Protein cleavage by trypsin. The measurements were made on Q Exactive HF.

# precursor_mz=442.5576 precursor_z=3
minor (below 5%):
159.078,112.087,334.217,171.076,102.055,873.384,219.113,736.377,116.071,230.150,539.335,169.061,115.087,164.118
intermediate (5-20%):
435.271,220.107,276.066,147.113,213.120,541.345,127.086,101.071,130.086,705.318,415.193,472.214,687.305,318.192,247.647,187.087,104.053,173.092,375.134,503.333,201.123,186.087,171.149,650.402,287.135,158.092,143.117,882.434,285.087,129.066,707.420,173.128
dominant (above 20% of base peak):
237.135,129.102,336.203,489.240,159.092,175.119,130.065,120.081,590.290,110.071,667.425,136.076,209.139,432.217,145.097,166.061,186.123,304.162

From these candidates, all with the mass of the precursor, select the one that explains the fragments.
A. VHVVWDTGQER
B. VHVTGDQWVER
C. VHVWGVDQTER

A, VHVVWDTGQER. Matching b and y ions: 10 for A, 4 for B and 4 for C.

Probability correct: 0.99
Peak labels: 101.071: imm. Q, 102.055: imm. E, 110.071: imm. H, 112.087: imm. R-NH3, 158.092: y1-NH3, 159.078: int(TG), 159.092: imm. W, 175.119: y1, 186.087: int(GQ), 209.139: a2, 237.135: b2, 287.135: y2-NH3, 304.162: y2, 318.192: b3-H2O, 336.203: b3, 415.193: y3-NH3, 432.217: y3, 435.271: b4, 472.214: y4-NH3, 489.240: y4, 590.290: y5, 687.305: y6-H2O, 705.318: y6, 736.377: b6, 873.384: y7-H2O